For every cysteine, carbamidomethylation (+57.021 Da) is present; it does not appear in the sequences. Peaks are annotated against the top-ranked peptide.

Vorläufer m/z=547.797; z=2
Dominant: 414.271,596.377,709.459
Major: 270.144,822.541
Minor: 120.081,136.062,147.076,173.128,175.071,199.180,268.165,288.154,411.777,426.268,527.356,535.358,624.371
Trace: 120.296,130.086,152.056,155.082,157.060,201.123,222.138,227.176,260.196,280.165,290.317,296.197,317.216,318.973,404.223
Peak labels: y2 +LK (260.196); y3 +G (317.216); y4 +P (414.271); y5 +L (527.356); y7 2+ +LS[Phospho] (404.223); b2 +SS (175.071); b3 +L (288.154); y1-NH3 (130.086); y6-H3PO4 (596.377); y7-H3PO4 (709.459); y8-H3PO4 (822.541); y8-H3PO4 2+ (411.777); b2-H2O (157.060); b3-H2O (270.144); a2 (147.076); int. PG (155.082); int. SL-CO (173.128); int. LL-CO (199.180); int. SL (201.123); int. LL (227.176); int. LPG (268.165)
Proposed sequence: SSLLS[Phospho]LPGLK
P(correct): 99%
Also possible: none found
Chemical formula: C46H84N11O17P
Calculated monoisotopic mass: 1093.5784 Da
Matched intensity: 87%
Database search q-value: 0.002
Protein: TBC1 domain family member 10B (TBC1D10B, Q4KMP7)
Location: 657-666
Organism: Homo sapiens
Cleavage: one end was not made by the enzyme
Residues the ladder does not order: L4-S5, L9-K10

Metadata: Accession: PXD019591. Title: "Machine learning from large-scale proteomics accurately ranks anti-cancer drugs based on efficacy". The sample under study is from Homo sapiens. Recorded for this sample: material: cancer cell line. Digestion of the proteins employed trypsin. For these measurements the instrument was Q Exactive Plus.